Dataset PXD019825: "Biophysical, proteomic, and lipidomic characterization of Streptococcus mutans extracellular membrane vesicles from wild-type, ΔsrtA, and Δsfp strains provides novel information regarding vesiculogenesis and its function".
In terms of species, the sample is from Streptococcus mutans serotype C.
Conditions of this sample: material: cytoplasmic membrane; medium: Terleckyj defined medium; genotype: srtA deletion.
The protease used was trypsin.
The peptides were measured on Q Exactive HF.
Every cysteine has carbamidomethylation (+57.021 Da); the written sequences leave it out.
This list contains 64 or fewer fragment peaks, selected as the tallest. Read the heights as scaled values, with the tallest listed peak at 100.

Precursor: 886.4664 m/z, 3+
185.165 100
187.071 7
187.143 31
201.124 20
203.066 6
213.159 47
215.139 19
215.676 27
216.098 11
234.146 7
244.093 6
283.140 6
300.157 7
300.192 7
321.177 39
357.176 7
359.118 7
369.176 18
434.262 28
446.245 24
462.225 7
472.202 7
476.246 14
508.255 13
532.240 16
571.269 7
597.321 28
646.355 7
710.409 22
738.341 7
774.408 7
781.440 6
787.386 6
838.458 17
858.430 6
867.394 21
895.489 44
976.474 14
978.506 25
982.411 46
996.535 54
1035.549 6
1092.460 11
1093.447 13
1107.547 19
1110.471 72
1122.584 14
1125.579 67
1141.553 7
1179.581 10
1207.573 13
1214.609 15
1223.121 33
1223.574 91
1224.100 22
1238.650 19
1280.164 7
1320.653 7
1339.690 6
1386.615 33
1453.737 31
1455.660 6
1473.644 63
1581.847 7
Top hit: VLSDSSISSSLKNTIETGGALYISSK (0.99)
Mods: none
Error: -1.3 ppm
Share of listed intensity explained: 53%
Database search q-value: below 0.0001
From protein: Carbohydrate-binding domain-containing protein (IGS65_007965, A0AAX1K1I4)
Order not shown by the fragments: V1-L2, D4-I7, S8-L11, S25-K26
Labelled peaks: a2 (185.165); y11 (1125.579); y10 (996.535); b2 (213.159); y9 (895.489); y3 (321.177); y24^2 (1223.121); internal TI-CO (187.143); y14 (1453.737); y5 (597.321); y4 (434.262); y19^2 (978.506); y6 (710.409); internal LS (201.124); y12 (1238.650); y11-H2O (1107.547); internal TI (215.139); y8 (838.458); y24-NH3^2 (1214.609); internal NT (216.098); y15 (1581.847); b6-H2O (571.269); y2 (234.146); b3 (300.192); b9-H2O (858.430); y13 (1339.690); internal SD (203.066); y7 (781.440)